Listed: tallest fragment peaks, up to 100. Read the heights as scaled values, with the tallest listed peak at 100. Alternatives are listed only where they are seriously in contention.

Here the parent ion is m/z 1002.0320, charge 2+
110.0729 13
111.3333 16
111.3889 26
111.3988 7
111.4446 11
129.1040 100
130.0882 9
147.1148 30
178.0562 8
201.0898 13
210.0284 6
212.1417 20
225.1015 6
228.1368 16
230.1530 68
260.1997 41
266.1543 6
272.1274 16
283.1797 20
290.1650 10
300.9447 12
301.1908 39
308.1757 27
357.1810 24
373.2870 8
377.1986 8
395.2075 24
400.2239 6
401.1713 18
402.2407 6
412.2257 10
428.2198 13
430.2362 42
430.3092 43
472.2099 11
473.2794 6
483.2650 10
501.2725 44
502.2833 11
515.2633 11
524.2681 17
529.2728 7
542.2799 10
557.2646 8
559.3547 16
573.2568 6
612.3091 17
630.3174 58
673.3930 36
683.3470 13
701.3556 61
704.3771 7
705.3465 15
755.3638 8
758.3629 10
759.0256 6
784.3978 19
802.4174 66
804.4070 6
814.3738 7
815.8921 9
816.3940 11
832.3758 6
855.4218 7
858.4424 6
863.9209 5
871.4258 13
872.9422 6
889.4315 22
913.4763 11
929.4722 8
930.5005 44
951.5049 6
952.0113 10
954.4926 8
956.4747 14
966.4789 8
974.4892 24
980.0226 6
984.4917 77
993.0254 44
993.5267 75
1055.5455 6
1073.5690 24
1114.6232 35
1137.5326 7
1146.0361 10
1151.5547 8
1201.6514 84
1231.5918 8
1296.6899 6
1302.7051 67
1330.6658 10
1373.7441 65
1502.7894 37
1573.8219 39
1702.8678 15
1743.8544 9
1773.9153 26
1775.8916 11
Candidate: TKAEAEATSLAQENEGLIK
Estimated probability: 0.99
Modified residues: none; Mass error: +13.8 ppm; Bond coverage: 16 of 18; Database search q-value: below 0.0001
Peaks accounted for: 147.11: y1, 260.20: y2, 373.29: y3, 430.31: y4, 559.35: y5, 673.39: y6, 930.50: y8, 1114.62: y10, 1201.65: y11, 1302.71: y12, 1373.74: y13, 1502.79: y14, 1573.82: y15, 1702.87: y16, 1773.92: y17, 951.50: y18++, 230.15: b2, 301.19: b3, 430.24: b4, 501.27: b5, 630.32: b6, 701.36: b7, 889.43: b9, 1073.57: b11, 1330.67: b13, 815.89: b16++, 1743.85: b17, 129.10: y1-H2O, 130.09: y1-NH3, 913.48: y8-NH3, 212.14: b2-H2O, 283.18: b3-H2O, 412.23: b4-H2O, 483.27: b5-H2O, 612.31: b6-H2O, 683.35: b7-H2O, 784.40: b8-H2O, 871.43: b9-H2O, 1055.55: b11-H2O, 863.92: b17-NH3++, 402.24: a4, 473.28: a5, 993.03: precursor-H2O++, 993.53: precursor-NH3++, 201.09: internal AE, 272.13: internal AEA, 400.22: internal KAEA, 401.17: internal AEAE, 816.39: b16++ iso1, 952.01: y18++ iso1

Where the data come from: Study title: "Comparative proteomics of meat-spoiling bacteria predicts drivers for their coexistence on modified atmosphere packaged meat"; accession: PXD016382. Conditions of this sample: material: bacterial cells; medium: meat simulation medium; time: exponential growth phase. Cleavage enzyme: trypsin. Fragmentation by HCD; spectra measured on Q Exactive HF-X.